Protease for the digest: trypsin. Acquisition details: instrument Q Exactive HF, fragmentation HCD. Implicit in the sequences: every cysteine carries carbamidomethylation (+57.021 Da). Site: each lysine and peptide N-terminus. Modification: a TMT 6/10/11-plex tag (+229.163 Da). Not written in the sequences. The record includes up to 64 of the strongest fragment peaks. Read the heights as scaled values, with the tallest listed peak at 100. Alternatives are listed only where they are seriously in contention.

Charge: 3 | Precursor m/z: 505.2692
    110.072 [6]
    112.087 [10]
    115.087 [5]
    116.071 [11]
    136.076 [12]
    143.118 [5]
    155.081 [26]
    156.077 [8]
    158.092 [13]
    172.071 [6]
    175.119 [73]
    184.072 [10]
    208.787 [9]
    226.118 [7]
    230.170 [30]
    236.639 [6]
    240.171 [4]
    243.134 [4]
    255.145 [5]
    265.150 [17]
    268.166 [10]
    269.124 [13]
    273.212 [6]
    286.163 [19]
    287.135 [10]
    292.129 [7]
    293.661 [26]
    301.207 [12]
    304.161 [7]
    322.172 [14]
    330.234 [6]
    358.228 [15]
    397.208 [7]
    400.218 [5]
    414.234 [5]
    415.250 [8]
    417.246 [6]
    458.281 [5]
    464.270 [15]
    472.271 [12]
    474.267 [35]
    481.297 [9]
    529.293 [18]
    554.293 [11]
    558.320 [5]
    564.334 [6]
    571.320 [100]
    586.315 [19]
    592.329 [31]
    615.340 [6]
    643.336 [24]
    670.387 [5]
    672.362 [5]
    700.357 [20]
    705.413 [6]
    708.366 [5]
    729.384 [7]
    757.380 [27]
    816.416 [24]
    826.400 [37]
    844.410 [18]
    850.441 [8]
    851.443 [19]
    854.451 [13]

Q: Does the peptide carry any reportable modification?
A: No modifications to list.

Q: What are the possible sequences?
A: QGGGGGGGSVPGIER (confident)

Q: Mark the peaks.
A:
112.087 → imm R-17
155.081 → PG internal
158.092 → y1-17
172.071 → GGG internal
175.119 → y1
230.170 → cleaved tag
243.134 → IE internal
268.166 → PGI internal
286.163 → y5^2+
287.135 → y2-17
304.161 → y2
330.234 → a1
358.228 → b1
397.208 → PGIE internal
400.218 → y3-17
415.250 → b2
417.246 → y3
472.271 → b3
474.267 → y4
529.293 → b4
554.293 → y5-17
558.320 → a5
571.320 → y5
586.315 → b5
615.340 → a6
643.336 → b6
670.387 → y6
672.362 → a7
700.357 → b7
729.384 → a8
757.380 → b8
816.416 → a9
826.400 → b9-18
844.410 → b9